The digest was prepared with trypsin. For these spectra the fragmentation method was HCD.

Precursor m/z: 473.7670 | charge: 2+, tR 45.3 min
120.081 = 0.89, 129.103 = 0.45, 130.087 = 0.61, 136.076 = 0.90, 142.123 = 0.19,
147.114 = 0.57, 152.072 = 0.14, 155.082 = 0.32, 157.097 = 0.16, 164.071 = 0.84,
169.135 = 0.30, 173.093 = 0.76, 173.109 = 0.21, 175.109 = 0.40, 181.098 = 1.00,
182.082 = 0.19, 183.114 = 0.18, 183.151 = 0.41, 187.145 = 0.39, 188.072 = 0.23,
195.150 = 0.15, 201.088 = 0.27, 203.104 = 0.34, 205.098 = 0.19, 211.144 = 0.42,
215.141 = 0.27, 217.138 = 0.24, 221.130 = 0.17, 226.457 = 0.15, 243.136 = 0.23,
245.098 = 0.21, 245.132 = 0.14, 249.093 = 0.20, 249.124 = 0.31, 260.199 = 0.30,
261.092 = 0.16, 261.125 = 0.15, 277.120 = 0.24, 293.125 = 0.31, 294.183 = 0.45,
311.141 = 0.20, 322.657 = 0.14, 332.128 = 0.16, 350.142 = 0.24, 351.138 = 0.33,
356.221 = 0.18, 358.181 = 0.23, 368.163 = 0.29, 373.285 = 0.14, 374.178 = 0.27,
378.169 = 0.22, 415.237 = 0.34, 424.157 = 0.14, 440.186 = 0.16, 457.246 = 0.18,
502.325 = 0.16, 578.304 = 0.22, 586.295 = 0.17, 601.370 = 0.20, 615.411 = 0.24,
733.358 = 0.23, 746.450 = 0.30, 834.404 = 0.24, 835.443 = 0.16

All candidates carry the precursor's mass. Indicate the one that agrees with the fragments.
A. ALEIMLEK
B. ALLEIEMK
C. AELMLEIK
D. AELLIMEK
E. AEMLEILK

(E)
b and y ions matched: 1 for A, 1 for B, 5 for C, 3 for D and 8 for E.

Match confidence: 0.99
Identified fragments: 147.114: y1 | 260.199: y2 | 373.285: y3 | 502.325: y4 | 615.411: y5 | 746.450: y6 | 201.088: b2 | 332.128: b3 | 129.103: y1-H2O | 130.087: y1-NH3 | 173.093: a2